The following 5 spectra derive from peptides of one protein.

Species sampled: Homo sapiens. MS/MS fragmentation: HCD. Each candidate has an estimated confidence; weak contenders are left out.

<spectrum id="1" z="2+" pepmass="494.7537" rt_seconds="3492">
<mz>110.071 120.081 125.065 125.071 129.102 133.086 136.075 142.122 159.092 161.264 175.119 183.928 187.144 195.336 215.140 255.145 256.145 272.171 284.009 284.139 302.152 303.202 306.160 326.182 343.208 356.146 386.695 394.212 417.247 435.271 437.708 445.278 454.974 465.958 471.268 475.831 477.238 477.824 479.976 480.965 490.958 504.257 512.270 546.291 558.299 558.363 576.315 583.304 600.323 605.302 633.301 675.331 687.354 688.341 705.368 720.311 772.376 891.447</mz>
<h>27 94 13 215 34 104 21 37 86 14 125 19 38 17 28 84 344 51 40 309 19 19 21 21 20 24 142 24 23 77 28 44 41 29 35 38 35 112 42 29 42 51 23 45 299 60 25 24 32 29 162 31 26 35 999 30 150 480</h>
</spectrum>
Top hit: PWFSQAPR
Certainty: 0.99
Assigned peaks: 705.368 is y6; 891.447 is y7; 256.145 is a2; 284.139 is b2; 558.299 is y5; 175.119 is y1; 120.081 is Imm-F; 159.092 is Imm-W; 255.145 is y2-NH3; 272.171 is y2; 688.341 is y6-NH3; 471.268 is y4; 687.354 is y6-H2O; 326.182 is y3-NH3; 343.208 is y3

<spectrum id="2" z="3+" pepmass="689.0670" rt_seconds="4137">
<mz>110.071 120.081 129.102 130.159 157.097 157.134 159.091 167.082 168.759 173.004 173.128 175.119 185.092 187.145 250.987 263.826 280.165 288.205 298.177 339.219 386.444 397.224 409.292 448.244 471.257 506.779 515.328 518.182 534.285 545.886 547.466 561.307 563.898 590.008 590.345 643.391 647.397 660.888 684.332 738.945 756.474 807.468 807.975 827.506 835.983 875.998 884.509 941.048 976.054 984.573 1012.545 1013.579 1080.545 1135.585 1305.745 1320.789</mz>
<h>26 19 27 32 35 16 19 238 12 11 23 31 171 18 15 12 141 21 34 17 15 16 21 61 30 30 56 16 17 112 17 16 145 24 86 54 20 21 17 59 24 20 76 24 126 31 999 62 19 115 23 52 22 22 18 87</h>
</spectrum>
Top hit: PSLPGHRPPIWAIQVQLR
Certainty: 0.99
Assigned peaks: 884.509 is y15++; 167.082 is b2-H2O; 185.092 is b2; 280.165 is b3-H2O; 835.983 is y14++; 984.573 is y17++; 1320.789 is y11; 941.048 is y16++; 448.244 is int. PGHR; 738.945 is y12++; 515.328 is y4; 643.391 is y5; 1013.579 is y8; 157.097 is a2; 298.177 is b3; 175.119 is y1; 875.998 is y15-NH3++; 110.071 is Imm-H; 756.474 is y6; 590.008 is y15+++; 827.506 is y7; 288.205 is y2; 660.888 is y11++; 807.468 is y13++; 976.054 is y17-NH3++; 159.091 is Imm-W; 397.224 is int. PIW

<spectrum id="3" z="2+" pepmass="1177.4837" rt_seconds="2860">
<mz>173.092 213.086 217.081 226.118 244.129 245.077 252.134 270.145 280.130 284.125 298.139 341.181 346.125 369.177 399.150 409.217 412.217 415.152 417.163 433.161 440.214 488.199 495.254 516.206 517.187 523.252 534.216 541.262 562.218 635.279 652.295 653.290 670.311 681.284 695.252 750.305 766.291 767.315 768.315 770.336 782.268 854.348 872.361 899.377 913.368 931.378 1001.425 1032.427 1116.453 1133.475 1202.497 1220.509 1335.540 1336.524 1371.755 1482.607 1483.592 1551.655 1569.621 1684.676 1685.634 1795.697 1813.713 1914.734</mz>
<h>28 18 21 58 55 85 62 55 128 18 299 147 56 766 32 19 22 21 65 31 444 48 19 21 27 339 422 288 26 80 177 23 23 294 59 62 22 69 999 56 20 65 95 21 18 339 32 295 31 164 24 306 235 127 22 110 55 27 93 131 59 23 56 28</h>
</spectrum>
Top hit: [-17.0265]-QSVAATEDSFDSTTYSFRDED
Certainty: 0.99
Assigned peaks: 768.315 is y6; 369.177 is b4; 440.214 is b5; 534.216 is y4; 931.378 is y7; 523.252 is b6-H2O; 1220.509 is y10; 298.139 is b3; 1032.427 is y8; 681.284 is y5; 541.262 is b6; 1335.540 is y11; 652.295 is b7-H2O; 1133.475 is y9; 341.181 is a4; 1684.676 is y14; 280.130 is b3-H2O; 1482.607 is y12; 872.361 is b9; 1569.621 is y13; 245.077 is y2-H2O; 767.315 is b8-H2O; 417.163 is int. ATED; 854.348 is b9-H2O; 750.305 is y6-H2O; 226.118 is int. AAT-H2O; 1813.713 is y15; 346.125 is int. TED; 244.129 is int. AAT; 270.145 is a3; 1001.425 is b10-H2O; 1116.453 is b11-H2O; 173.092 is int. AT; 1914.734 is y16; 517.187 is y4-NH3; 1202.497 is y10-H2O; 1795.697 is y15-H2O; 670.311 is b7; 412.217 is a5; 516.206 is y4-H2O; 913.368 is y7-H2O

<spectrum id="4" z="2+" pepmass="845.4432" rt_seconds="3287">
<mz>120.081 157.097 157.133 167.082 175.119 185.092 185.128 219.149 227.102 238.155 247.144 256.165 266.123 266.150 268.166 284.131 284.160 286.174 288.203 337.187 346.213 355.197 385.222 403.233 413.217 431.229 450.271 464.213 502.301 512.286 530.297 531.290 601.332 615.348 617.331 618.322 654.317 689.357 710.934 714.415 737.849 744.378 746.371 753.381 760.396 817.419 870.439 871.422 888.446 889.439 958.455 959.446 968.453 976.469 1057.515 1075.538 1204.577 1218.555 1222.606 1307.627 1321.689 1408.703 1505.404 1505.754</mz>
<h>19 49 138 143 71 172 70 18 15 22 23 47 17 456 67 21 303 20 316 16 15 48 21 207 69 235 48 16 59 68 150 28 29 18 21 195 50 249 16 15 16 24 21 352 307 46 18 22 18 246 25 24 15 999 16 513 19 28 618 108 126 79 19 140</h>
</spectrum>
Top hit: AIPSVFVSEAASQDLR
Certainty: 0.99
Assigned peaks: 976.469 is y9; 1222.606 is y11; 1075.538 is y10; 266.150 is int. PSV-H2O; 753.381 is y14++; 288.203 is y2; 760.396 is y7; 284.160 is int. PSV; 689.357 is y6; 889.439 is y8; 431.229 is int. PSVF; 403.233 is y3; 618.322 is y5; 185.092 is int. PS; 530.297 is int. PSVFV; 167.082 is int. PS-H2O; 1505.754 is y14; 157.133 is a2; 1321.689 is y12; 1408.703 is y13; 175.119 is y1; 185.128 is b2; 157.097 is int. PS-CO; 450.271 is b5-H2O; 531.290 is y4; 958.455 is y9-H2O; 744.378 is y14-H2O++; 959.446 is y9-NH3; 247.144 is int. VF; 871.422 is y8-H2O; 385.222 is y3-H2O; 617.331 is int. PSVFVS; 120.081 is Imm-F; 219.149 is int. VF-CO; 615.348 is b6; 1057.515 is y10-H2O; 714.415 is b7; 346.213 is int. VFV

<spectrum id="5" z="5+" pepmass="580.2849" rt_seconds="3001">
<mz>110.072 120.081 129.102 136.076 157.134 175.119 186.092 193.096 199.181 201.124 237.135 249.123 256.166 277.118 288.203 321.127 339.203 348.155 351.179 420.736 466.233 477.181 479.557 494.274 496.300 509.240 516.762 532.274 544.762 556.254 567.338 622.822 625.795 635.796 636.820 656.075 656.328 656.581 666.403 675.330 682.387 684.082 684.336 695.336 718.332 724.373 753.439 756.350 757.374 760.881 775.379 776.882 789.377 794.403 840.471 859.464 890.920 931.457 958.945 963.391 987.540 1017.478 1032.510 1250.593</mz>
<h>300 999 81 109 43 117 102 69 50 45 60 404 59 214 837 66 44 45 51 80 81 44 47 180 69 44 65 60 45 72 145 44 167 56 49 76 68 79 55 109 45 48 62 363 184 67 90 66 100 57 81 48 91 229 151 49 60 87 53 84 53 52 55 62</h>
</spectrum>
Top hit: FEAAIVHNVHSDDLVSMTHVYEDLR
Certainty: 0.99
Assigned peaks: 120.081 is Imm-F; 288.203 is y2; 249.123 is a2; 695.336 is y5; 110.072 is Imm-H; 794.403 is y6; 277.118 is b2; 718.332 is b13++; 625.795 is y10++; 175.119 is y1; 675.330 is y11++; 136.076 is Imm-Y; 789.377 is y13++; 931.457 is y7; 466.233 is y7++; 756.350 is y19+++; 516.762 is y8++; 1250.593 is y10; 237.135 is int. VH; 532.274 is b5; 256.166 is int. AAI; 1032.510 is y8; 958.945 is y16++; 351.179 is int. VHN; 348.155 is b3

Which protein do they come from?
E3 ubiquitin-protein ligase ZNRF4 (ZNRF4, Q8WWF5).

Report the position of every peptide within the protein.
FEAAIVHNVHSDDLVSMTHVYEDLR (180-204), AIPSVFVSEAASQDLR (208-223), PWFSQAPR (338-345), QSVAATEDSFDSTTYSFRDED (353-373), PSLPGHRPPIWAIQVQLR (374-391).

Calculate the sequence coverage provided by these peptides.
88 of 429 residues; coverage 21%.